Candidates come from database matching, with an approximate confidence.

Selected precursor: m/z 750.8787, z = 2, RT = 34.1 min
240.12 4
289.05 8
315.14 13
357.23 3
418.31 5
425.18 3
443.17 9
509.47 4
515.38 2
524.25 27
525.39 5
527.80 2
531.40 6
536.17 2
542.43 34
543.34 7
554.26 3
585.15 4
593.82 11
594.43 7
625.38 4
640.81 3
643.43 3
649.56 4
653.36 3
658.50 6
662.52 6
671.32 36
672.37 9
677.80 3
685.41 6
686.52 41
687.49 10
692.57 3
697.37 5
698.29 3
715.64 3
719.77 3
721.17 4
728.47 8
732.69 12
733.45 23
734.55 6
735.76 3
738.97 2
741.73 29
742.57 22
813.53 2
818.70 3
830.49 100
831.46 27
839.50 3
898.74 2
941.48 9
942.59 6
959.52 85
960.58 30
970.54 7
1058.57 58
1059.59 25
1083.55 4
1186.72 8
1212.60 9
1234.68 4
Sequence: (cam)-AGEKVEPAMIENR
Confidence in the match: 0.85
Next best: none of these (0.15)
Modified residues: carbamidomethylation on the N-terminus
Molecular formula: C62H105N19O22S
Calculated monoisotopic mass: 1499.7402 Da
Mass error: +1.7 ppm
Cleavages seen: 10 of 12
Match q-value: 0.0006
Protein: Elongation factor P (efp, A6QH73)
Residues whose order the peaks leave open: A1-G2, N12-R13
Ion assignments:
mz,ion
418.31,y3
531.40,y4
662.52,y5
733.45,y6
830.49,y7
959.52,y8
1058.57,y9
1186.72,y10
593.82,y10^2
658.50,y11^2
315.14,b3
443.17,b4
542.43,b5
671.32,b6
839.50,b8
970.54,b9
1083.55,b10
1212.60,b11
813.53,y7-NH3
941.48,y8-H2O
425.18,b4-H2O
524.25,b5-H2O
653.36,b6-H2O
643.43,a6
741.73,precursor-H2O^2
543.34,b5 13C
672.37,b6 13C
734.55,y6 13C
831.46,y7 13C
942.59,y8-H2O 13C
960.58,y8 13C
1059.59,y9 13C

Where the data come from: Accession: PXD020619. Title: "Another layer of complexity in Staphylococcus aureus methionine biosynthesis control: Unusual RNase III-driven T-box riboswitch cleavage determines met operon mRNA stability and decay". Derived from Staphylococcus aureus subsp. aureus str. Newman. Conditions of this sample: strain: Newman; material: cells; medium: chemically defined medium without methionine; treatment: methionine addition after methionine deprivation; dose: 10 mM methionine; time: 240 min after methionine addition; method: Orbitrap Elite, label-free. Proteins were cut into peptides with trypsin. Method used for fragmentation: CID. Low-resolution MS/MS; allow 0.5 m/z on fragment masses.